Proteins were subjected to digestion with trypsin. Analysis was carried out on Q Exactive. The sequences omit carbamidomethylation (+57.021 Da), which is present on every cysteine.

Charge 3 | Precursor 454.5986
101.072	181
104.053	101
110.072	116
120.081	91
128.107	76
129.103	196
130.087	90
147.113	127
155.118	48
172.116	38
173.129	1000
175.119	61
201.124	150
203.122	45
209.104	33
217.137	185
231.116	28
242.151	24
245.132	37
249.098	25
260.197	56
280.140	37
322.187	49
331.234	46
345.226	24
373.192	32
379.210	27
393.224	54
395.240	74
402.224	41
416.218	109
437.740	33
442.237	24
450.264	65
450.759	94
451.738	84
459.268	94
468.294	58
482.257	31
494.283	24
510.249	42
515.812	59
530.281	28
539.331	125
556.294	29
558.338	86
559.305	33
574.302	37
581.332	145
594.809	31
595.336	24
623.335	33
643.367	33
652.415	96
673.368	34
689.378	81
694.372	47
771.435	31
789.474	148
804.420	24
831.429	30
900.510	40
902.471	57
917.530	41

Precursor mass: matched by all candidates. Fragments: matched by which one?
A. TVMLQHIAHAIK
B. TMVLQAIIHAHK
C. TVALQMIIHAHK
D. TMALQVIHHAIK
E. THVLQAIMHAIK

A, namely TVMLQHIAHAIK.

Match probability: 0.99
Matched peaks: 101.072 Q immonium | 104.053 M immonium | 110.072 H immonium | 129.103 y1-H2O | 130.087 y1-NH3 | 147.113 y1 | 173.129 a2 | 201.124 b2 | 203.122 int. VM-CO | 209.104 int. AH | 217.137 int. ML-CO | 231.116 int. VM | 242.151 int. LQ | 245.132 int. ML | 260.197 y2 | 280.140 int. AHA | 322.187 int. HIA | 331.234 y3 | 373.192 int. MLQ | 379.210 int. LQH | 393.224 int. IAHA | 395.240 y7++ | 450.759 y8-NH3++ | 459.268 y8++ | 468.294 y4 | 510.249 int. MLQH | 515.812 y9++ | 539.331 y5 | 581.332 y10++ | 652.415 y6 | 789.474 y7 | 900.510 y8-NH3 | 917.530 y8
Further peaks fit a co-eluting peptide: VKGGMTVMVNGIR (3+, m/z 454.59): 175.119 y1 | 345.226 y3 | 558.338 y5 | 574.302 b6 | 673.368 b7 | 689.378 y6